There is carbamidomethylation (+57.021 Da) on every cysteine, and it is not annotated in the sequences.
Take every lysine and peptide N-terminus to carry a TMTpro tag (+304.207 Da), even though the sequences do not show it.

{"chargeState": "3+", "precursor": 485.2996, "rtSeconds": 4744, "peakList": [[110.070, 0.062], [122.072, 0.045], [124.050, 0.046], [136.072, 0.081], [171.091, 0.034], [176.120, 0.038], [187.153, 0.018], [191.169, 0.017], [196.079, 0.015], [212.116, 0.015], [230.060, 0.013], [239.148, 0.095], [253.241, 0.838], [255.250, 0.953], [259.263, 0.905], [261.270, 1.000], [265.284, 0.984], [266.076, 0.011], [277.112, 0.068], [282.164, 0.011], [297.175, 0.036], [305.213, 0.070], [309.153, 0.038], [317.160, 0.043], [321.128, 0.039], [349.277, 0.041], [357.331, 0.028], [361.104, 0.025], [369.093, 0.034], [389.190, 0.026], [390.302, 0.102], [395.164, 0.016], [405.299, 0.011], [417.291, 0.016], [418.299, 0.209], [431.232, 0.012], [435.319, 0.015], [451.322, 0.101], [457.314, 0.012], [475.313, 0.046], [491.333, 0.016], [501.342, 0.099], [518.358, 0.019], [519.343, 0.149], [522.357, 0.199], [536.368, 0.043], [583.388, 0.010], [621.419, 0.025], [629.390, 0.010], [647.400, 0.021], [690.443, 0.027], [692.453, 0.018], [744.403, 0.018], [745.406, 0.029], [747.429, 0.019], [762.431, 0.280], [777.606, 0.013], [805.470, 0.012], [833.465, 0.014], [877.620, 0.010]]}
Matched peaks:
305.213 → cleaved tag
390.302 → a1
418.299 → b1
451.322 → y1
501.342 → b2-H2O
519.343 → b2
522.357 → y2
621.419 → y3
629.390 → b3-H2O
647.400 → b3
692.453 → y4
745.406 → b4-NH3
762.431 → b4
805.470 → a5
833.465 → b5
Peptide: LTQDAVAK - almost certain
Error: -1.9 ppm; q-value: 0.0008; Measured neutral mass: 1452.877 Da; Stretches of unproven order: none

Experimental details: In terms of species, the sample is from Cricetulus griseus. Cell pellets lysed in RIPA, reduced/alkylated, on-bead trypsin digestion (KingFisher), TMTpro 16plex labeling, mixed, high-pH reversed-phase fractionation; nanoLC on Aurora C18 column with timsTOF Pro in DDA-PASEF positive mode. Sample conditions: run type: fraction series; strain: CHO-K1 GS; material: cells; extract: tryptic peptides, high pH reversed-phase fraction; fraction: fraction 3. Proteins were subjected to digestion with trypsin. The instrument was timsTOF Pro.